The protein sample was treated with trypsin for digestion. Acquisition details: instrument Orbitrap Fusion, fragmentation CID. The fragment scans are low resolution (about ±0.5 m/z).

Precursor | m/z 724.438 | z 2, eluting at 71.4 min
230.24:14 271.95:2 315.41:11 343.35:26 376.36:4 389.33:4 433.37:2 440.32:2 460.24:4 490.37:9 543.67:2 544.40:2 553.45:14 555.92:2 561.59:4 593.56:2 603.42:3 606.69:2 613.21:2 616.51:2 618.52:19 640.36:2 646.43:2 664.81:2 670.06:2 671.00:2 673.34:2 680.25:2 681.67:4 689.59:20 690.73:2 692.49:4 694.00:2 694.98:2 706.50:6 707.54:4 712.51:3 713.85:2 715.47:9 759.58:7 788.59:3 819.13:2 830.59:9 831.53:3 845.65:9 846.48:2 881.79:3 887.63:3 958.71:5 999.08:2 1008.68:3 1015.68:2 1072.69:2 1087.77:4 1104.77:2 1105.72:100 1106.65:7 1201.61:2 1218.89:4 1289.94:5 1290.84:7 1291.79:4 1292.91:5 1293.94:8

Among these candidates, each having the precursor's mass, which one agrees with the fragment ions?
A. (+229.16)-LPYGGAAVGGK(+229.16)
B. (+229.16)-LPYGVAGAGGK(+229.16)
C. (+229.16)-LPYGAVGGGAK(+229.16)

(B)
Matched ions (b and y): 14 for A, 20 for B and 14 for C.

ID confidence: almost certain, 99%
Identified fragments: {"315.41": "a1", "343.35": "b1", "376.36": "y1", "433.37": "y2", "440.32": "b2", "490.37": "y3", "553.45": "y10^2", "561.59": "y4", "603.42": "b3", "618.52": "y5", "689.59": "y6", "690.73": "y6 iso1", "715.47": "parent-18^2", "759.58": "b5", "788.59": "y7", "830.59": "b6", "831.53": "b6 iso1", "845.65": "y8", "846.48": "y8 iso1", "887.63": "b7", "958.71": "b8", "1008.68": "y9", "1015.68": "b9", "1072.69": "b10", "1087.77": "y10-18", "1105.72": "y10", "1106.65": "y10 iso1"}